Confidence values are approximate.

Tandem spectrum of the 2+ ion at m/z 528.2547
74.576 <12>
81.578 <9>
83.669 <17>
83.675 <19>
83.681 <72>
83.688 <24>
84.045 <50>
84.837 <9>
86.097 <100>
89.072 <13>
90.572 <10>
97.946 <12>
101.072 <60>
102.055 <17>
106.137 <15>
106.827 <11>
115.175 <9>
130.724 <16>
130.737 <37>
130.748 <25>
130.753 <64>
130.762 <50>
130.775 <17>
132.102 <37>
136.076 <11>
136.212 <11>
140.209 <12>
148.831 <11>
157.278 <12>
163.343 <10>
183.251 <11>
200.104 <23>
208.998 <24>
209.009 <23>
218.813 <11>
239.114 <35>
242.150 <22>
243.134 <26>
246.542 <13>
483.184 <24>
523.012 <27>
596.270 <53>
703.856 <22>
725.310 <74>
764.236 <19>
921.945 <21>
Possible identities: {"THEDIEAQI": "very high, 99%"}
Modifications: none | Elemental formula: C44H70N12O18 | Matched intensity: 42% | From protein: Splicing factor 3B subunit 1 (SF3B1, O75533) | Residues: 7-15
Annotated peaks:
86.10  imm L/I
725.31  b6+
101.07  imm Q
596.27  b5+
84.05  imm E-H2O
132.10  y1+
239.11  b2+
243.13  y2-NH3+
483.18  b4+
242.15  y2-H2O+
102.06  imm E

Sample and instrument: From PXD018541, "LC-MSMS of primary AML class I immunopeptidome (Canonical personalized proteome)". Biological source: Homo sapiens. Sample conditions: material: leukemic blasts; clinical group: acute myeloid leukemia; extract: MHC class I peptides. The samples were not digested with a protease. The data come from Q Exactive HF.